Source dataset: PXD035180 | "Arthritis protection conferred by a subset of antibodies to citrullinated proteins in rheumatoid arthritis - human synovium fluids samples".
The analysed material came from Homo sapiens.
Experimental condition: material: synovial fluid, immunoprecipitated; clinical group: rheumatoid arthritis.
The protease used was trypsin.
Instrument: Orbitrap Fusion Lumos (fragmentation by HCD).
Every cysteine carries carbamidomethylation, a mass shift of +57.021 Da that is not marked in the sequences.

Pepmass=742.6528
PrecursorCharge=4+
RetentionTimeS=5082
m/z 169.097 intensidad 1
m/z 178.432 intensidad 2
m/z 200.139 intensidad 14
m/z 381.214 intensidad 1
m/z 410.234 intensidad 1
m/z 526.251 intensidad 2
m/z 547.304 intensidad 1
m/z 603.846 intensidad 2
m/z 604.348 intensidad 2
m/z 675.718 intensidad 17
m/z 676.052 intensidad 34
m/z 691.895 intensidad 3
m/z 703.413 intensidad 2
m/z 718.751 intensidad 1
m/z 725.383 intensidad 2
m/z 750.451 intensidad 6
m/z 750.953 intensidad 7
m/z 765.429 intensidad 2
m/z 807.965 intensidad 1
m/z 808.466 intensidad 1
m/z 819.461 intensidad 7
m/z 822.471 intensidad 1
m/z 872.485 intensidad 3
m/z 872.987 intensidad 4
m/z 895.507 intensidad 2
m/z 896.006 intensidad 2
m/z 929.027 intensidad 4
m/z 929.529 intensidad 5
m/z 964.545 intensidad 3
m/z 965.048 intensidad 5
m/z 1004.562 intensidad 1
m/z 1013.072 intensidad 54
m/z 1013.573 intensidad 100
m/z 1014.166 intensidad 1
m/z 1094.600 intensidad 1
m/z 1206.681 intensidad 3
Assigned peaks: 691.90 is y12²⁺, 765.43 is y13²⁺ +F, 895.51 is y15²⁺ +FL, 896.01 is y15²⁺ iso1
Top hit: CPAPELLGGPSVFLFPPKPKDTLMISR, about even